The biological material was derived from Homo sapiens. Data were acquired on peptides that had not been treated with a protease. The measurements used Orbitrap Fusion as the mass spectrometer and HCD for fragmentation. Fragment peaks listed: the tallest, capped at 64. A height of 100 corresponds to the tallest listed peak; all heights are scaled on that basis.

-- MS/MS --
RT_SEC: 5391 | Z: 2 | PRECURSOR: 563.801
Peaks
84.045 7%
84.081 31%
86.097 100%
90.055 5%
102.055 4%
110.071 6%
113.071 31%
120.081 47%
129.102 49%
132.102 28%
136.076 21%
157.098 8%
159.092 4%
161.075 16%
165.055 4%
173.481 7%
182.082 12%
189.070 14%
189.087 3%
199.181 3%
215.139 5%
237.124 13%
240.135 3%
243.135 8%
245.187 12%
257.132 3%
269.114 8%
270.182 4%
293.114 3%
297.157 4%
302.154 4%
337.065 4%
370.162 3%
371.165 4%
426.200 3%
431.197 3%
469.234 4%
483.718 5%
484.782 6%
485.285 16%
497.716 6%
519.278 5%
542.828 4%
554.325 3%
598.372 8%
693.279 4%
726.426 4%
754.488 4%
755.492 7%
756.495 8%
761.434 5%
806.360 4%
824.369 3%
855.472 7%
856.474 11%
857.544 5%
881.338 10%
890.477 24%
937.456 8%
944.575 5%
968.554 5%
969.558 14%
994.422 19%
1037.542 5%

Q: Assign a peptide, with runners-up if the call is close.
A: KLGWIYEFA (almost certain)

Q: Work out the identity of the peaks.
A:
* 84.045 = imm. E-18
* 84.081 = imm. K-17
* 86.097 = imm. L/I
* 90.055 = y1
* 102.055 = imm. E
* 120.081 = imm. F
* 136.076 = imm. Y
* 159.092 = imm. W
* 237.124 = y2
* 485.285 = b4
* 519.278 = b8^2+
* 598.372 = b5
* 761.434 = b6
* 890.477 = b7
* 1037.542 = b8

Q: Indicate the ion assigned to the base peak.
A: What appears at m/z 86.097 is imm. L/I, namely the immonium ion of leucine or isoleucine.